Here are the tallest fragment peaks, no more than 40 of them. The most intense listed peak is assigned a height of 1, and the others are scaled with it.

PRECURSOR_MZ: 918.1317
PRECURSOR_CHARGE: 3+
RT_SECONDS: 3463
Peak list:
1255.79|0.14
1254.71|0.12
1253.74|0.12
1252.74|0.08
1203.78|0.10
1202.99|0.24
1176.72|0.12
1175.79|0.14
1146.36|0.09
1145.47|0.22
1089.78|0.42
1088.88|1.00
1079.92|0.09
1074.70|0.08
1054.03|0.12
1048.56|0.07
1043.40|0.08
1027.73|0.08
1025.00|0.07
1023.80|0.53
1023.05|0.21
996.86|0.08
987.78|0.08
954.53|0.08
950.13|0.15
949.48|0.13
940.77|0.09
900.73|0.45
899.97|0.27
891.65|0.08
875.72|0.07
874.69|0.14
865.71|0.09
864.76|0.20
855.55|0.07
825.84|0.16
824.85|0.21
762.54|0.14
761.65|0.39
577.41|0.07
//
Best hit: YGQDIMFVANDWHTSLIPVYLAAK (almost certain)
Molecular formula: C129H190N30O35S | Precursor error: +0.1 ppm | Intensity explained: 56% | Cleavages seen: 13 of 23 | Species: Chlamydomonas reinhardtii | Precursor neutral mass: 2751.373 Da
Fragment annotation:
577.41 → b5
761.65 → y7
762.54 → y7 iso1
855.55 → b7
864.76 → y15++
874.69 → y8
875.72 → y8 iso1
899.97 → y16++
949.48 → y17++
954.53 → b8
987.78 → y9
996.86 → b17++
1023.05 → y18++
1074.70 → y10
1079.92 → y19-H2O++
1088.88 → y19++
1145.47 → y20++
1175.79 → y11
1176.72 → y11 iso1
1202.99 → y21++
1254.71 → b11

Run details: Taxon: Chlamydomonas reinhardtii. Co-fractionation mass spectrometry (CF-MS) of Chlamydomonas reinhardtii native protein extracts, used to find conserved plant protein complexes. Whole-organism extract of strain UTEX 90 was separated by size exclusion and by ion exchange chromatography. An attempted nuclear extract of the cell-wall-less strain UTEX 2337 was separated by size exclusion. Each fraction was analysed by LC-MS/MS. Sample details: run type: fraction series; material: whole cells; fraction: 50. The enzyme used for digestion was trypsin. Precursors were fragmented using CID. Fragment masses are of low resolution, good to about 0.5 m/z.